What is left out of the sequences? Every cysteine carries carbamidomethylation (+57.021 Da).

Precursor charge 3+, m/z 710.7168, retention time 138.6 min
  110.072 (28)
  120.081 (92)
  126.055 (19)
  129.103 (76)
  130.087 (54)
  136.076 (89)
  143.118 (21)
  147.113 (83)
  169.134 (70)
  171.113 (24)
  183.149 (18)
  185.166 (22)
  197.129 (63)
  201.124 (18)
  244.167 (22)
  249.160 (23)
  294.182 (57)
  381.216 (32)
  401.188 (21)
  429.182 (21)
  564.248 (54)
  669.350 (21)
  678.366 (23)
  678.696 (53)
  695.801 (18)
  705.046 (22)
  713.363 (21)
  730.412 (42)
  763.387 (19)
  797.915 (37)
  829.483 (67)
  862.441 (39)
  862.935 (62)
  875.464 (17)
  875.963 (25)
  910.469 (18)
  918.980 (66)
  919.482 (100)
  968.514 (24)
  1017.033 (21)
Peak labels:
imm(F)	120.081
y1-H2O	129.103
y1-NH3	130.087
imm(Y)	136.076
int GL-CO	143.118
y1	147.113
int PV-CO	169.134
int GL	171.113
int PV	197.129
int LS	201.124
b3	294.182
y3	381.216
y11²⁺	669.350
y18³⁺	678.366
y18³⁺+i	678.696
y14²⁺	797.915
y15²⁺	862.441
y15²⁺+i	862.935
b16²⁺	875.464
b16²⁺+i	875.963
b17-NH3²⁺	910.469
b17²⁺	918.980
b17²⁺+i	919.482
y17²⁺	968.514
y18²⁺	1017.033
Suggested sequence: PPVIEGLSPTVYRNPESFK
Confidence: 0.99
Modifications: none; Theoretical neutral mass: 2129.1157 Da; Protein match: HIG1 domain family member 2A, mitochondrial (HIGD2A, Q9BW72); Location: 18-36; Species: Homo sapiens; Neutral mass: 2129.129 Da; Order taken from the database: G6-S8, P9-E16

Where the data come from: Derived from Homo sapiens. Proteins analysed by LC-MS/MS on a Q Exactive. Experimental condition: method: Q Exactive, LC-MS/MS. The digesting enzyme was trypsin. Fragmentation method: HCD.